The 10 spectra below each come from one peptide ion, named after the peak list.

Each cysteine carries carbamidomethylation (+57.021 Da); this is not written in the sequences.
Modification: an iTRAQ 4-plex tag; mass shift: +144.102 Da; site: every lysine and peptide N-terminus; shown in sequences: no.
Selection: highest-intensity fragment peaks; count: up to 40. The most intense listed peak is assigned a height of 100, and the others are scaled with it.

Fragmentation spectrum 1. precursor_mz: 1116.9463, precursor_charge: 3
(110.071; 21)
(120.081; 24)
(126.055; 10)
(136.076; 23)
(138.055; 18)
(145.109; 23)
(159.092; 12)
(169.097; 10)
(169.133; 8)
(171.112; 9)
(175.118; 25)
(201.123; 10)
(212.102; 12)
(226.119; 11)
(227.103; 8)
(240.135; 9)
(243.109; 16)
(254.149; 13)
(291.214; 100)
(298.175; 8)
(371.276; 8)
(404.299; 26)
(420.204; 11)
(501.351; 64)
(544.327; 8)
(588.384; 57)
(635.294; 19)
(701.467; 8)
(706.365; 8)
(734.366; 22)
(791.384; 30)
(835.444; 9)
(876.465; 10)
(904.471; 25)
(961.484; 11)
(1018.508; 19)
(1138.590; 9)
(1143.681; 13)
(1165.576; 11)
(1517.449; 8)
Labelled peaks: y1 at 291.214 | y2 at 404.299 | y3 at 501.351 | y4 at 588.384 | y5 at 701.467 | y9 at 1143.681 | b3 at 420.204 | b6 at 635.294 | b7 at 734.366 | b8 at 791.384 | b9 at 904.471 | b10 at 961.484 | b11 at 1018.508 | b12 at 1165.576 | a7 at 706.365 | int. GL at 171.112 | int. VT at 201.123 | int. NQ at 243.109 | int. LSP at 298.175 | imm F at 120.081 | intact tag at 145.109
First choice: GSMGTGVGLGGFGGAGVGGITAVTVNQSLLSPLK at M+1
Reliability: 0.90
Formula: C141[13C]6H247N39[15N]2O45S; Share of listed intensity explained: 69%; Cleavages seen: 14 of 33; Order not fixed by the main ion series: G1-M3, G4-G6, G13-V25, N26-L29

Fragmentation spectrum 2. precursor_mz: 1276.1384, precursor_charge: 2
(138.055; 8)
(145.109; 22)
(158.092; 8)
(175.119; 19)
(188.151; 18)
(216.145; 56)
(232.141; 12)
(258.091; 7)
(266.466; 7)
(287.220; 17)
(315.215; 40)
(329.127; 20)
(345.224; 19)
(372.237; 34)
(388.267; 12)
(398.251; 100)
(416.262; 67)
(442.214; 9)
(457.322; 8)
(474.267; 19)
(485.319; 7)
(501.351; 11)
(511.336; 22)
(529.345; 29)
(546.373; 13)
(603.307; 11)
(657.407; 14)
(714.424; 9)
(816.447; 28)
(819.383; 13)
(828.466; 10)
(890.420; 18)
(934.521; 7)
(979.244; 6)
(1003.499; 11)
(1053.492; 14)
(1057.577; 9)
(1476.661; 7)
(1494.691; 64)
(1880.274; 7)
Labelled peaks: y1 at 175.119 | y2 at 232.141 | y3 at 345.224 | y4 at 474.267 | y5 at 603.307 | y7 at 819.383 | y8 at 890.420 | y9 at 1053.492 | y13 at 1494.691 | b1 at 216.145 | b2 at 315.215 | b3 at 416.262 | b4 at 529.345 | b5 at 657.407 | b6 at 714.424 | b7 at 828.466 | y1-NH3 at 158.092 | y13-H2O at 1476.661 | b3-H2O at 398.251 | b4-H2O at 511.336 | a1 at 188.151 | a2 at 287.220 | a3 at 388.267 | a4 at 501.351 | int. PC at 258.091 | int. PCA at 329.127 | int. PCAL at 442.214 | intact tag at 145.109
First choice: AVTLQGNLDPCALYASEEEIGR at M+1
Reliability: 0.99
Formula: C106[13C]3H176N29[15N]O38S; Share of listed intensity explained: 82%; Cleavages seen: 16 of 21; Order not fixed by the main ion series: L8-D9, P10-L13, S16-E17

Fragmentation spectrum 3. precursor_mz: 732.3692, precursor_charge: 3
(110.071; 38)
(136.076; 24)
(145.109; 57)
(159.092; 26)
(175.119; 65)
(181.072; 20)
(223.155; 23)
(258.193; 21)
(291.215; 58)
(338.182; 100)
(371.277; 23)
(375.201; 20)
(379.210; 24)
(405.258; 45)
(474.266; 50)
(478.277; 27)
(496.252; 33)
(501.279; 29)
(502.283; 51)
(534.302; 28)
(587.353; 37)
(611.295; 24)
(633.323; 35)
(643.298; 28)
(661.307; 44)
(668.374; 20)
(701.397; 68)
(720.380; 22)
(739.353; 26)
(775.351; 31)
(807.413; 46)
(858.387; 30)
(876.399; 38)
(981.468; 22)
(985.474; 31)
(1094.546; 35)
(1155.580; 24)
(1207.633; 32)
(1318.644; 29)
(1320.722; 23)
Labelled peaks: y1 at 175.119 | y2 at 338.182 | y4 at 611.295 | y5 at 739.353 | b2 at 375.201 | b3 at 474.266 | b4 at 587.353 | b5 at 701.397 | imm Y at 136.076 | imm W at 159.092 | intact tag at 145.109
First choice: ETVINPETGEQIQSWYR at M+1
Reliability: 0.98
Formula: C94[13C]3H148N25[15N]O32; Share of listed intensity explained: 35%; Cleavages seen: 8 of 16; Order not fixed by the main ion series: E1-T2, P6-I12, S14-W15

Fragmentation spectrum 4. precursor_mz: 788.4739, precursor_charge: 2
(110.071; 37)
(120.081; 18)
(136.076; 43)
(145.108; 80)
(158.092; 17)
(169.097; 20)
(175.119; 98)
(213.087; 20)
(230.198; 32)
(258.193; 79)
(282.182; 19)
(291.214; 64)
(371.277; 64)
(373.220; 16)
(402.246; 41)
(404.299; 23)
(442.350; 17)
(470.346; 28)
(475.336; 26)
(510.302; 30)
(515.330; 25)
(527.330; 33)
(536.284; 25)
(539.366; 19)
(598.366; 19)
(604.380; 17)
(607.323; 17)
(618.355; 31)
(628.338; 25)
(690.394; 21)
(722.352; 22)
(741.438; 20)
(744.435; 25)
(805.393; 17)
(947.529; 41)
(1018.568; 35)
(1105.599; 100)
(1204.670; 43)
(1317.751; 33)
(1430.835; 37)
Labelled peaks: y1 at 175.119 | y5 at 527.330 | y6 at 690.394 | y7++ at 402.246 | y9 at 947.529 | y10 at 1018.568 | y11 at 1105.599 | y12 at 1204.670 | y13 at 1317.751 | b1 at 258.193 | b2 at 371.277 | b3 at 470.346 | y1-NH3 at 158.092 | y5-NH3 at 510.302 | b4-H2O at 539.366 | a1 at 230.198 | a3 at 442.350 | int. PA at 169.097 | int. PAI at 282.182 | imm Y at 136.076 | intact tag at 145.108
First choice: LLVSAGSLYPAIAR at M+1
Reliability: 0.99
Formula: C70[13C]3H123N18[15N]O19; Share of listed intensity explained: 65%; Cleavages seen: 9 of 13; Order not fixed by the main ion series: G6-S7, P10-A13

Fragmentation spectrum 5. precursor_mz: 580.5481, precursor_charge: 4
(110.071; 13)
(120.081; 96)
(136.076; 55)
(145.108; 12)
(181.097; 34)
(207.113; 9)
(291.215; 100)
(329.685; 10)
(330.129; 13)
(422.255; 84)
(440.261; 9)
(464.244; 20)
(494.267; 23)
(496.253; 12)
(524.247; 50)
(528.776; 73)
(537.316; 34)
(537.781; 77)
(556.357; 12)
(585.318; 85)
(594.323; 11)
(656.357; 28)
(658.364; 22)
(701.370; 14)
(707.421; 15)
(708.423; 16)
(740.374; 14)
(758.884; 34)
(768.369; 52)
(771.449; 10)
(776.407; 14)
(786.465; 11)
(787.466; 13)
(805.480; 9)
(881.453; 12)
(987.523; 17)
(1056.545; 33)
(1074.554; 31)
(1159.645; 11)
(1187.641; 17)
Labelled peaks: y1 at 291.215 | y2 at 422.255 | y3 at 585.318 | y4 at 656.357 | b4 at 658.364 | b4++ at 329.685 | b5 at 771.449 | b7 at 987.523 | b7++ at 494.267 | b8 at 1074.554 | b8++ at 537.781 | b9 at 1187.641 | b9++ at 594.323 | b11++ at 701.370 | b12++ at 758.884 | b8-H2O at 1056.545 | b8-H2O++ at 528.776 | a9 at 1159.645 | int. VN[+0.9840]D at 330.129 | imm F at 120.081 | imm Y at 136.076 | intact tag at 145.108
First choice: RLEDLSESIVN[+0.9840]DFAYMK
Reliability: 0.95
Formula: C97[13C]6H163N23[15N]2O33S; Share of listed intensity explained: 71%; Cleavages seen: 11 of 16; Order not fixed by the main ion series: R1-D4, S6-E7, V10-N11

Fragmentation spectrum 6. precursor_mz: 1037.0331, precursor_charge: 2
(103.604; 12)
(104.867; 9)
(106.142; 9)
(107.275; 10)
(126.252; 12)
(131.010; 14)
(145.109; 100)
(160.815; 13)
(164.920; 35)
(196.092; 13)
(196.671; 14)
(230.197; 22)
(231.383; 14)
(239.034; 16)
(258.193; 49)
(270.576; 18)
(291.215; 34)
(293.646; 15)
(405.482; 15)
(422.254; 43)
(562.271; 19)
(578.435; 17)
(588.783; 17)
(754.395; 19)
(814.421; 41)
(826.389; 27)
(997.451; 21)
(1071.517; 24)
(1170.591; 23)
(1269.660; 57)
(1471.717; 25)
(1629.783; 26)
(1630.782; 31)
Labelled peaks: y1 at 291.215 | y2 at 422.254 | y5 at 814.421 | y7 at 1071.517 | y8 at 1170.591 | y9 at 1269.660 | y11 at 1471.717 | y13 at 1629.783 | b1 at 258.193 | a1 at 230.197 | intact tag at 145.109 | y13 isotope at 1630.782
First choice: LWGTSDVVQEIQEMK with a sodium ion in place of a proton (+21.982 Da); the site is not settled
Reliability: 0.90

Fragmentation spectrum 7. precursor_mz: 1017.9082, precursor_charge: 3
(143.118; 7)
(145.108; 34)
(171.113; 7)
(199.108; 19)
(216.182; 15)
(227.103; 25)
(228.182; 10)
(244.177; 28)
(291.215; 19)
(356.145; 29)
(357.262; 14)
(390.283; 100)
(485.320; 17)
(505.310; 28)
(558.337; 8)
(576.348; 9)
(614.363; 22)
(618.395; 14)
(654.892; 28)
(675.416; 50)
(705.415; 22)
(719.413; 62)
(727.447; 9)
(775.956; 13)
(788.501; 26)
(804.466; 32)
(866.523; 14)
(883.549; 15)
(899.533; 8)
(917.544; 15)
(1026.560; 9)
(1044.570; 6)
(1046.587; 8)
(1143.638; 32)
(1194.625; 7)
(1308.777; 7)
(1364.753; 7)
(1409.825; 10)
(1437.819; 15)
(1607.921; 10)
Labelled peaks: y2 at 390.283 | y3 at 505.310 | y4 at 618.395 | y5 at 675.416 | y6 at 788.501 | y7 at 917.544 | y8 at 1046.587 | y9 at 1143.638 | b1 at 244.177 | b2 at 357.262 | b3 at 485.320 | b4 at 614.363 | b5 at 727.447 | b6 at 883.549 | b10 at 1308.777 | b10++ at 654.892 | b11 at 1437.819 | b11++ at 719.413 | b12++ at 775.956 | b13 at 1607.921 | b13++ at 804.466 | y7-H2O at 899.533 | b6-NH3 at 866.523 | a1 at 216.182 | a11 at 1409.825 | int. LG-CO at 143.118 | int. LG at 171.113 | int. PT at 199.108 | int. PE at 227.103 | int. PEE at 356.145 | int. GLDK at 558.337 | intact tag at 145.108
First choice: VIQELRPTLNELGISTPEELGLDKV
Reliability: 0.99
Formula: C130[13C]6H231N33[15N]2O43; Share of listed intensity explained: 89%; Cleavages seen: 18 of 24; Order not fixed by the main ion series: P7-N10, I14-T16, K24-V25

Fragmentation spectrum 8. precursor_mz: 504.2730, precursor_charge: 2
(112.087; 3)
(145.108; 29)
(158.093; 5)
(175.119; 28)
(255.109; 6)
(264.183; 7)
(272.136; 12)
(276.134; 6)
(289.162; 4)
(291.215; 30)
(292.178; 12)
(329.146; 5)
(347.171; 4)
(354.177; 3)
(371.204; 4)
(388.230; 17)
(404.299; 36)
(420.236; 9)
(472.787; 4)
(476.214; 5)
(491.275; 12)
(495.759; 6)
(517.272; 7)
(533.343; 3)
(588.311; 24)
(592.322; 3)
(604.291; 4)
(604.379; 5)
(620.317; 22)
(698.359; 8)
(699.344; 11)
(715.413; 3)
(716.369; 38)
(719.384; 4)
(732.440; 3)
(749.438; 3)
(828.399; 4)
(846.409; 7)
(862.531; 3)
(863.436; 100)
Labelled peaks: y1 at 175.119 | y2 at 289.162 | y3 at 388.230 | y4 at 517.272 | y5 at 588.311 | y6 at 716.369 | b1 at 292.178 | b2 at 420.236 | b3 at 491.275 | b4 at 620.317 | b5 at 719.384 | y1-NH3 at 158.093 | y2-NH3 at 272.136 | y3-NH3 at 371.204 | y6-H2O at 698.359 | y6-NH3 at 699.344 | a1 at 264.183 | a4 at 592.322 | precursor-NH3++ at 495.759 | int. QAE at 329.146 | imm R-NH3 at 112.087 | intact tag at 145.108
First choice: FQAEVNR
Reliability: 0.99
Formula: C41[13C]3H70N13[15N]O13; Share of listed intensity explained: 54%; Cleavages seen: 6 of 6; Order not fixed by the main ion series: none

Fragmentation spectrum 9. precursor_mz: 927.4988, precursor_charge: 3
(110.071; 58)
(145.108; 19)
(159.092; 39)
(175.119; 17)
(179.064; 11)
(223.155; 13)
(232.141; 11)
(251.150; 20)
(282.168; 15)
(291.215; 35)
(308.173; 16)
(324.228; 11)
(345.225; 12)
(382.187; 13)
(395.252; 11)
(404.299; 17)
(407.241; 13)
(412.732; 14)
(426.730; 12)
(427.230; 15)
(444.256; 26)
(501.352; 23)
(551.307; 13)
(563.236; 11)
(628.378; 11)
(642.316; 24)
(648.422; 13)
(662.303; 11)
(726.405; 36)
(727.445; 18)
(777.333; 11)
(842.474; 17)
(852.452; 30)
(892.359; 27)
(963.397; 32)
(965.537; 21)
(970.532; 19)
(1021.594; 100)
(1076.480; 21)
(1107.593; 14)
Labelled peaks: y1 at 175.119 | y2 at 232.141 | y3 at 345.225 | y6 at 726.405 | y9 at 1021.594 | b1 at 282.168 | b2 at 395.252 | b4 at 642.316 | b6 at 852.452 | b6++ at 426.730 | b7 at 965.537 | int. LH-CO at 223.155 | int. LH at 251.150 | int. HLG at 308.173 | int. PLL at 324.228 | int. PFH at 382.187 | imm H at 110.071 | intact tag at 145.108 | b6++ isotope at 427.230
First choice: HISCPLLILHAEDDPVVPFHLGR at M+1
Reliability: 0.90
Formula: C124[13C]3H199N34[15N]O33S; Share of listed intensity explained: 54%; Cleavages seen: 10 of 22; Order not fixed by the main ion series: S3-C4, P5-L6, I8-D14, P15-V17, P18-H20

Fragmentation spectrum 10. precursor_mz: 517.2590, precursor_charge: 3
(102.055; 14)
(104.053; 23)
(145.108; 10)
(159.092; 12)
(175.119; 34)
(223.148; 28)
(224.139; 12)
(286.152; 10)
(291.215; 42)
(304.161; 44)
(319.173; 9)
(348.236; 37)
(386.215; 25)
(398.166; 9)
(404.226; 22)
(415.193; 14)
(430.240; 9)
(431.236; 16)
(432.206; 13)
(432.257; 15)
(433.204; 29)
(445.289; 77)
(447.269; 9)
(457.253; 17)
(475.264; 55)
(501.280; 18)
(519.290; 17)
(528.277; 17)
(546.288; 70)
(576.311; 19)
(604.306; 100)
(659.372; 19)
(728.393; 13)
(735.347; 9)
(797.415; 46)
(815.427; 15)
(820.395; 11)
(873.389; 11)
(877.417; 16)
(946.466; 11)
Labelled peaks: y1 at 175.119 | y2 at 304.161 | y3 at 433.204 | y4 at 546.288 | y5 at 659.372 | y6 at 728.393 | y7 at 815.427 | y8 at 946.466 | b3 at 404.226 | b4 at 475.264 | b5 at 604.306 | b6 at 735.347 | y2-H2O at 286.152 | y3-H2O at 415.193 | y4-H2O at 528.277 | y7-H2O at 797.415 | b3-H2O at 386.215 | b4-H2O at 457.253 | b8-H2O at 873.389 | a4 at 447.269 | a5 at 576.311 | imm E at 102.055 | imm M at 104.053 | intact tag at 145.108
First choice: TGTAEMSS[-18.0106]ILEER
Reliability: 0.85
Formula: C61[13C]3H108N17[15N]O24S; Share of listed intensity explained: 65%; Cleavages seen: 10 of 12; Order not fixed by the main ion series: T1-T3

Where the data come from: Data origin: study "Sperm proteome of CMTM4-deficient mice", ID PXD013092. The sample derives from Mus musculus. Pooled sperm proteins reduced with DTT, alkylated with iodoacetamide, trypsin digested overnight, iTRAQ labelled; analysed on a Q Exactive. Recorded for this sample: material: sperm; itraq mix: Cmtm4 knockout and wild type. Proteolytic enzyme: trypsin. The instrument in this experiment was Q Exactive.